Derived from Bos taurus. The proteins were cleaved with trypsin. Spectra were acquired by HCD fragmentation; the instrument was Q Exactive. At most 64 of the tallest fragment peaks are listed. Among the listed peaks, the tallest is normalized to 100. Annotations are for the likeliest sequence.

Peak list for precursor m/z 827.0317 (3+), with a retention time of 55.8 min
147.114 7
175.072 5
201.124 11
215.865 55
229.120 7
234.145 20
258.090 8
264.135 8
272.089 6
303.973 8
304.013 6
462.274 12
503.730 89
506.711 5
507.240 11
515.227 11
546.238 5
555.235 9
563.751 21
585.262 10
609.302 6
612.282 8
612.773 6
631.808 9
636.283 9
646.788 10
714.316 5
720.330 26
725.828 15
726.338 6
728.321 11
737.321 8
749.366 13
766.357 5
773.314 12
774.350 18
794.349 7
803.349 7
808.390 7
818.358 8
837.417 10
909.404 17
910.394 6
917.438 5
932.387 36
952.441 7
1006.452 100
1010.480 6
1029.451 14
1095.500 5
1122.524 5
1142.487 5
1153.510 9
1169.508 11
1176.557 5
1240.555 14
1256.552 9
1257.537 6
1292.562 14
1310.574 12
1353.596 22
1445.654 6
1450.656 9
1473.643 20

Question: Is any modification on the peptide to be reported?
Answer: Yes, the peptide bears carbamidomethylation on C15.

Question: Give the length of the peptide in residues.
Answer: It has 22 residues.

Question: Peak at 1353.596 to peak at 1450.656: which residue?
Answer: The distance between the peaks is 97.060, which fits the residue mass of proline (P), 97.053.

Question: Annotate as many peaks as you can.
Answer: 147.114: y1 | 175.072: a2 | 234.145: y2 | 258.090: int. PC(+57.02) | 272.089: b3-H2O | 503.730: y9^2 | 506.711: b9-NH3^2 | 507.240: y5 | 515.227: b9^2 | 555.235: b10-NH3^2 | 563.751: b10^2 | 585.262: y10^2 | 612.282: b11^2 | 636.283: y6 | 646.788: b12-H2O^2 | 725.828: y13^2 | 728.321: b13-H2O^2 | 737.321: b13^2 | 749.366: y7 | 774.350: y14^2 | 803.349: b7 | 909.404: y8 | 932.387: b8 | 1006.452: y9 | 1029.451: b9 | 1095.500: y19^2 | 1169.508: y10 | 1256.552: y11 | 1292.562: b12-H2O | 1310.574: b12 | 1353.596: y12 | 1445.654: a13 | 1450.656: y13 | 1473.643: b13

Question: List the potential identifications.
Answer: DSSGNWREPPPSYPC(+57.02)IETGDSK
Reliability: confident
Not ruled out: none close

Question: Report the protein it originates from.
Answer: Protein N-terminal glutamine amidohydrolase (NTAQ1, Q3T0D3), residues 153 to 174.

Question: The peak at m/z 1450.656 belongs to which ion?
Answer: The peak at m/z 1450.656 is assigned to y13, which represents the last 13 residues (PPSYPCIETGDSK), charge 1+.

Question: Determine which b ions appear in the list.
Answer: b7, b8, b9, b10, b11, b12 and b13.

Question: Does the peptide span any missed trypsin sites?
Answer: Total missed: 1 (after R7).